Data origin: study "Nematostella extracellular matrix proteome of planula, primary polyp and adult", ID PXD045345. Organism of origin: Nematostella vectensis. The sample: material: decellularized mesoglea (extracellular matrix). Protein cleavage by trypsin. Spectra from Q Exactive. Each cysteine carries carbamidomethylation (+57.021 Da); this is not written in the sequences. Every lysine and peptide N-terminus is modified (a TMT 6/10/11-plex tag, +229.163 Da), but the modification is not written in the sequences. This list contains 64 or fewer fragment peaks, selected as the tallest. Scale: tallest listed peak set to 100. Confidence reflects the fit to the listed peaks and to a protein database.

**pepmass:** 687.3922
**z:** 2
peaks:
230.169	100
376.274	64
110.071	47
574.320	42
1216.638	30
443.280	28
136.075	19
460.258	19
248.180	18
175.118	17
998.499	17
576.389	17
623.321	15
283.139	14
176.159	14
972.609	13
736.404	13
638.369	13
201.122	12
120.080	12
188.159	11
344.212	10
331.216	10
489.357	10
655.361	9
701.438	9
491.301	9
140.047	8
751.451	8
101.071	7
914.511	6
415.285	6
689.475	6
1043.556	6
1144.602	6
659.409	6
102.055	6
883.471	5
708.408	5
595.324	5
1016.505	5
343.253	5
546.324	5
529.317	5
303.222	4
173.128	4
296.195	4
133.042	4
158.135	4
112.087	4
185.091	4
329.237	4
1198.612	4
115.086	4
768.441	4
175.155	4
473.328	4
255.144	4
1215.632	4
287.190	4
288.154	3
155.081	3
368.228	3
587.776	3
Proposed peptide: TEYLFDK
Conf.: 0.99
Alternative assignments: none found
Modifications: only the fixed ones; Molecular formula: C59[13C]8H102N10[15N]2O18; Precursor error: +4.0 ppm; Intensity explained: 44%; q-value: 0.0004; Protein match: Fibronectin type-III domain-containing protein (NEMVEDRAFT_v1g242265, A7S1W3); Protein's organism: Nematostella vectensis; Measured neutral mass: 1372.770 Da; Stretches of unproven order: none
Matched peaks: 376.274 is y1, 491.301 is y2, 638.369 is y3, 751.451 is y4, 914.511 is y5, 1043.556 is y6, 331.216 is b1, 460.258 is b2, 623.321 is b3, 736.404 is b4, 883.471 is b5, 998.499 is b6, 303.222 is a1, 595.324 is a3, 708.408 is a4, 102.055 is immonium E, 120.080 is immonium F, 136.075 is immonium Y, 230.169 is intact tag